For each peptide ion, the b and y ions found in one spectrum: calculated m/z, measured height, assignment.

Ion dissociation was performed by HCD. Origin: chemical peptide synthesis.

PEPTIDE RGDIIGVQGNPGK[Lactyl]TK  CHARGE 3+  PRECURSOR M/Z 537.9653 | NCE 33
147.113=403 (y1+)
214.130=40 (b2+)
248.160=476 (y2+)
253.153=23 (y4++)
278.166=323 (b5++)
301.679=2039 (y5++)
306.677=519 (b6++)
329.157=1328 (b3+)
356.211=261 (b7++)
358.701=48 (y6++)
420.240=60 (b8++)
442.241=3352 (b4+)
448.277=590 (y3+)
448.751=387 (b9++)
451.241=64 (y8++)
505.298=1323 (y4+)
505.773=348 (b10++)
555.325=1815 (b5+)
602.351=7041 (y5+)
612.346=10000 (b6+)
711.415=3926 (b7+)
716.394=725 (y6+)
773.415=3401 (y7+)
839.473=632 (b8+)
896.495=876 (b9+)
901.474=1003 (y8+)
1000.542=70 (y9+)
1010.538=660 (b10+)
1057.564=227 (y10+)
1164.612=39 (b12+)

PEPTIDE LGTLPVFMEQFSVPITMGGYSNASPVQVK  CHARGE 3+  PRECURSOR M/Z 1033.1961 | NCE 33
147.113=3977 (y1+)
246.181=1656 (y2+)
272.160=2457 (b3+)
374.240=2764 (y3+)
385.245=927 (b4+)
570.361=10000 (y5+)
581.366=1096 (b6+)
657.393=7168 (y6+)
728.430=3201 (y7+)
728.434=3201 (b7+)
842.473=3706 (y8+)
859.475=1620 (b8+)
929.505=4973 (y9+)
1092.568=2627 (y10+)
1116.576=1151 (b10+)
1149.590=4368 (y11+)
1206.611=7769 (y12+)
1337.652=3872 (y13+)
1413.714=1140 (y26++)
1438.699=4141 (y14+)
1648.836=3232 (y16+)

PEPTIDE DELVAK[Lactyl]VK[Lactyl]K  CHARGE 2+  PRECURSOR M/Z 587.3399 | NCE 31
147.113=5127 (y1+)
245.077=10000 (b2+)
347.229=2140 (y2+)
358.161=4402 (b3+)
359.229=1376 (y5++)
408.763=67 (y6++)
446.297=1471 (y3+)
465.305=333 (y7++)
646.413=2234 (y4+)
717.451=5571 (y5+)
728.383=535 (b6+)
816.519=4517 (y6+)
929.603=1072 (y7+)
1027.567=149 (b8+)